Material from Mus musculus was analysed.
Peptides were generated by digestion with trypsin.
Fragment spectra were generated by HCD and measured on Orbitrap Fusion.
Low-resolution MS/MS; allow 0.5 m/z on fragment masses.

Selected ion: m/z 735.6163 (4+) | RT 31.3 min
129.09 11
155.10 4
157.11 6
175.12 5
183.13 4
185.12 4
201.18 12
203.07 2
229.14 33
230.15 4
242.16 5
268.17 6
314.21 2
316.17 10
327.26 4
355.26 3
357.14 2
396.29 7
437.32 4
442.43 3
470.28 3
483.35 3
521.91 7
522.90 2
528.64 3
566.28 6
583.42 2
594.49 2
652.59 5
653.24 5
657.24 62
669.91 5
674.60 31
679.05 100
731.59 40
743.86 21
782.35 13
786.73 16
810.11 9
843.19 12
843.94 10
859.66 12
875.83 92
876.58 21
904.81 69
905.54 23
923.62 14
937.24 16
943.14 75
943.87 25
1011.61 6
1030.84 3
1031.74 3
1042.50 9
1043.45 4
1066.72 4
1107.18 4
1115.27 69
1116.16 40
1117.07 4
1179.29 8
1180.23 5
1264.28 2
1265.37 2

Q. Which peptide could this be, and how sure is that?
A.
- IDSPGLKPASQQVYRKEPYSEEMMR	secure

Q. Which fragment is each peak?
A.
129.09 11 unassigned
155.10 4 unassigned
157.11 6 y1-H2O
175.12 5 y1
183.13 4 unassigned
185.12 4 unassigned
201.18 12 a2
203.07 2 unassigned
229.14 33 b2
230.15 4 unassigned
242.16 5 unassigned
268.17 6 unassigned
314.21 2 unassigned
316.17 10 b3
327.26 4 unassigned
355.26 3 unassigned
357.14 2 unassigned
396.29 7 unassigned
437.32 4 y3
442.43 3 unassigned
470.28 3 b5
483.35 3 unassigned
521.91 7 y8++
522.90 2 unassigned
528.64 3 unassigned
566.28 6 y4
583.42 2 b6
594.49 2 unassigned
652.59 5 unassigned
653.24 5 unassigned
657.24 62 unassigned
669.91 5 unassigned
674.60 31 unassigned
679.05 100 unassigned
731.59 40 unassigned
743.86 21 y18+++
782.35 13 y6
786.73 16 unassigned
810.11 9 y12++
843.19 12 y21+++
843.94 10 unassigned
859.66 12 y13++
875.83 92 y22+++
876.58 21 unassigned
904.81 69 y23+++
905.54 23 unassigned
923.62 14 y14++
937.24 16 unassigned
943.14 75 y24+++
943.87 25 unassigned
1011.61 6 unassigned
1030.84 3 unassigned
1031.74 3 unassigned
1042.50 9 y8
1043.45 4 y8 isotope
1066.72 4 unassigned
1107.18 4 unassigned
1115.27 69 y18++
1116.16 40 unassigned
1117.07 4 unassigned
1179.29 8 y19++
1180.23 5 unassigned
1264.28 2 y21++
1265.37 2 unassigned

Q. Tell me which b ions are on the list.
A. b2, b3, b5 and b6.

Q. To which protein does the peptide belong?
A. Zona occludens protein 1 (Tjp1, B9EHJ3), residues 910 to 934.